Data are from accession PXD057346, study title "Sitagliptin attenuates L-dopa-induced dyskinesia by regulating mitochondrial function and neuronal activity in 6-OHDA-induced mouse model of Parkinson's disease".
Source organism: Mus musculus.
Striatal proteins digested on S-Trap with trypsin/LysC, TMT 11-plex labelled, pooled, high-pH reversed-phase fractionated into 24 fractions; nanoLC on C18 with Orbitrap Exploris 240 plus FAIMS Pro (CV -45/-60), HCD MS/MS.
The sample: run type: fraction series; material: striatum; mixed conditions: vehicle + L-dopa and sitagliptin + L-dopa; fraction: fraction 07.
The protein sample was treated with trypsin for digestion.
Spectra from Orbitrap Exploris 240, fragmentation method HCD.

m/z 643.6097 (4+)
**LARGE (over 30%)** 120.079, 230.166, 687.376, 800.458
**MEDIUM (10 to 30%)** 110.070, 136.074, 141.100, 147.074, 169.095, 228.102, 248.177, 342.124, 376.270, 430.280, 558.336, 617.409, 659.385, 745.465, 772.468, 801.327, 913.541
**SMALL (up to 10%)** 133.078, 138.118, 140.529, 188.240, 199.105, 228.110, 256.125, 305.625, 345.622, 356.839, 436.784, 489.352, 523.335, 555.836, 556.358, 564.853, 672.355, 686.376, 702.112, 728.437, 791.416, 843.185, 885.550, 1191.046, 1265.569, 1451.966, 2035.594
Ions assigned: immonium F 120.08, int. PA-CO 141.10, y1+ 147.07, int. PA 169.10, cleaved tag 230.17, int. PAS 256.13, int. PED 342.12, b2+ 430.28, b3+ 558.34, y3+ 617.41, a4+ 659.39, b4+ 687.38, y4-NH3+ 728.44, y4+ 745.47, a5+ 772.47, b5+ 800.46, a6+ 885.55, b6+ 913.54
Sequence: [TMT6plex]-TVQELLPASFGPEDLQK[TMT6plex]IQ
Reliability: 90%
Chemical formula: C111[13C]8H193N25[15N]2O35
Theoretical neutral mass: 2570.4361 Da
Mass error: -10.3 ppm
Share of listed intensity explained: 60%
Bonds covered: 8 of 18
Organism: Mus musculus
Order taken from the database: T1-V2, P7-L15, K17-I18